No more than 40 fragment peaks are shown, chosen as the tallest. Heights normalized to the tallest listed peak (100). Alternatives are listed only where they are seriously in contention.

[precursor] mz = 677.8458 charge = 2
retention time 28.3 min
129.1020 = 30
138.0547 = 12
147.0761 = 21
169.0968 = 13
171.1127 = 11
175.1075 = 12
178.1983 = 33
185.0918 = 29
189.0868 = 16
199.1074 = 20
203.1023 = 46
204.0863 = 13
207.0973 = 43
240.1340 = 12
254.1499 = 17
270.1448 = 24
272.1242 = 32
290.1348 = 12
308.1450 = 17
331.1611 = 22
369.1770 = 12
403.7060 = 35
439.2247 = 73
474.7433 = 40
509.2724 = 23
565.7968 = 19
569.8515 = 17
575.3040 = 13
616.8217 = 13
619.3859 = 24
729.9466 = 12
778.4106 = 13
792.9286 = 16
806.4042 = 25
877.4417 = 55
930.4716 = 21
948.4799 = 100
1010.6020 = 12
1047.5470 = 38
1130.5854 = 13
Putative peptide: TPAPAAPEAAAVTTS
Certainty: near certain, 99%
Share of listed intensity explained: 58%
Bond coverage: 8 of 14
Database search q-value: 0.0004
Assignments: int. PA (169.10), a2 (171.11), int. TT-CO (175.11), int. TT-H2O (185.09), y2-H2O (189.09), b2 (199.11), int. TT (203.10), y2 (207.10), int. APA (240.13), b3 (270.14), int. EAA (272.12), y3-H2O (290.13), y3 (308.15), int. AAPE (369.18), b6 (509.27), a9 (778.41), b9 (806.40), b10 (877.44), b11-H2O (930.47), b11 (948.48), b12 (1047.55), b13-H2O (1130.59)

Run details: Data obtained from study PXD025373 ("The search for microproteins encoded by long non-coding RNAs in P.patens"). The sample analysed here came from Physcomitrium patens. Sample details: material: gametophore; extract: endogenous peptides. The samples were not digested with a protease. Spectra were acquired by HCD fragmentation; the instrument was Q Exactive HF.